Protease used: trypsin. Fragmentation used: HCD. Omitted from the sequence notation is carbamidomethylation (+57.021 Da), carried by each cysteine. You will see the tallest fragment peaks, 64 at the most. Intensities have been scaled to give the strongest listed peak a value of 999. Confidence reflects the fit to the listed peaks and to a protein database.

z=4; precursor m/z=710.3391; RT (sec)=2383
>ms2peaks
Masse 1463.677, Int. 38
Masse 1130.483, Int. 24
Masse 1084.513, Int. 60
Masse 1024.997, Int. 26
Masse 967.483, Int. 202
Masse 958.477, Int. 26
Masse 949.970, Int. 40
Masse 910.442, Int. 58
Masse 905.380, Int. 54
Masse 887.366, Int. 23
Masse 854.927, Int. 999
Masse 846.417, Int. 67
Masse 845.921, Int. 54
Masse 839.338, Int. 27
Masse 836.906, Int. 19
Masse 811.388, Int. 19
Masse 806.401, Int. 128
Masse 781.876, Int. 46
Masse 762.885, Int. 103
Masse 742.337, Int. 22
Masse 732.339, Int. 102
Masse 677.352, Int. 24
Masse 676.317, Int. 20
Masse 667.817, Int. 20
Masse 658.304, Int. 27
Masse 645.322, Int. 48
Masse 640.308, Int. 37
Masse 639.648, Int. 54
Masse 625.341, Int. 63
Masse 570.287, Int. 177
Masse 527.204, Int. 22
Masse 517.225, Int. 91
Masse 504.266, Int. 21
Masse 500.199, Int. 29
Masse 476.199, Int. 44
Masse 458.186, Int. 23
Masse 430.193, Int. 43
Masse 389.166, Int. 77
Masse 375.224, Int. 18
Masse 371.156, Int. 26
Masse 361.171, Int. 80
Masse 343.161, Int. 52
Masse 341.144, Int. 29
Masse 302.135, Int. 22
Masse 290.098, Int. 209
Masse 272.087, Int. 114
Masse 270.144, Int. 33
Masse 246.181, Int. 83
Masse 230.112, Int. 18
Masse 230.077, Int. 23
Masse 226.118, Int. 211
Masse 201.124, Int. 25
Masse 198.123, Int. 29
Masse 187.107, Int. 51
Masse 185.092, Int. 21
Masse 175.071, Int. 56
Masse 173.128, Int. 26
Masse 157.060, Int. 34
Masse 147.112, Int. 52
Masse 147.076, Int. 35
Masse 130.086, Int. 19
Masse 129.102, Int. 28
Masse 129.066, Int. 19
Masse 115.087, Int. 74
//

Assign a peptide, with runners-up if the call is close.
SSDVSSLNDPQPSGNLRPPQEEEEVK 0.99

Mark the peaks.
| m/z | ion |
|---|---|
| 854.927 | y15^2+ |
| 226.118 | int. PQ |
| 290.098 | b3 |
| 967.483 | y17^2+ |
| 570.287 | y15^3+ |
| 806.401 | y14^2+ |
| 272.087 | b3-H2O |
| 762.885 | y13^2+ |
| 246.181 | y2 |
| 361.171 | a4 |
| 389.166 | b4 |
| 846.417 | y15-NH3^2+ |
| 625.341 | int. PSGNLR |
| 1084.513 | y9 |
| 910.442 | y16-NH3^2+ |
| 175.071 | b2 |
| 845.921 | y15-H2O^2+ |
| 905.380 | b9 |
| 147.112 | y1 |
| 343.161 | int. LND |
| 187.107 | int. VS |
| 645.322 | y17^3+ |
| 476.199 | b5 |
| 430.193 | int. SLND |
| 147.076 | a2 |
| 157.060 | b2-H2O |
| 198.123 | int. PQ-CO |
| 341.144 | int. DPQ |
| 129.102 | y1-H2O |
| 658.304 | b7-H2O |
| 173.128 | int. SL-CO |
| 371.156 | b4-H2O |
| 1024.997 | y18^2+ |
| 958.477 | y17-H2O^2+ |
| 201.124 | int. SL |
| 677.352 | y11^2+ |
| 887.366 | b9-H2O |
| 230.077 | int. ND |
| 458.186 | b5-H2O |
| 302.135 | int. SDV |
| 185.092 | int. PS |
| 504.266 | y4 |
| 676.317 | b7 |
| 130.086 | y1-NH3 |
| 375.224 | y3 |

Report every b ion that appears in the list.
b2, b3, b4, b5, b7 and b9.

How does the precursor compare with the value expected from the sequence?
Calculation gives m/z 710.3402, hence an error of -1.5 ppm.

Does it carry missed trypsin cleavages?
Zero.

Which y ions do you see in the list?
y1, y2, y3, y4, y9, y11, y13, y14, y15, y17 and y18.